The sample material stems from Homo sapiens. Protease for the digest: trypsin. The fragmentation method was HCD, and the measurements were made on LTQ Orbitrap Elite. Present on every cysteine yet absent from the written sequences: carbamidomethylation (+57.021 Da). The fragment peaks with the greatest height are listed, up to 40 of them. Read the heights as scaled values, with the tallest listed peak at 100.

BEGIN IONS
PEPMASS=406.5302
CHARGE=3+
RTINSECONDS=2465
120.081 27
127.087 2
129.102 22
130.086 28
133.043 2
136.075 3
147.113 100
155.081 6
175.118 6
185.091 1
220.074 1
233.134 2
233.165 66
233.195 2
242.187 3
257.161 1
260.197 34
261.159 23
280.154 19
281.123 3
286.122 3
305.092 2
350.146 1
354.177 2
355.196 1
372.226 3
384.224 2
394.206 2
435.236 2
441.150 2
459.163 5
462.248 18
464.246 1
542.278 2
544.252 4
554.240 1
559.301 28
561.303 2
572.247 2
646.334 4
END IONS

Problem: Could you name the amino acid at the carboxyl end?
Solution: It is arginine (R).

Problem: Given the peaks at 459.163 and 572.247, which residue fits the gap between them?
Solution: The separation is 113.084, consistent with leucine or isoleucine (L/I) at residue mass 113.084.

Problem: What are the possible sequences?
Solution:
* CSGPGLSPGMVR: 0.99

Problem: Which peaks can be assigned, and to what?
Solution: {"y1 +R": 175.118, "y4 +GMV": 462.248, "y5 +P": 559.301, "y5++": 280.154, "y6 +S": 646.334, "b3 +CSG": 305.092, "b5 +PG": 459.163, "b6 +L": 572.247, "y2-NH3": 257.161, "y5-NH3": 542.278, "b5-H2O": 441.150, "b6-H2O": 554.240, "a1": 133.043, "a2": 220.074, "a6": 544.252, "int. PGM": 286.122, "int. PGLS": 355.196}

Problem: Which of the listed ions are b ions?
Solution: b3, b5 and b6.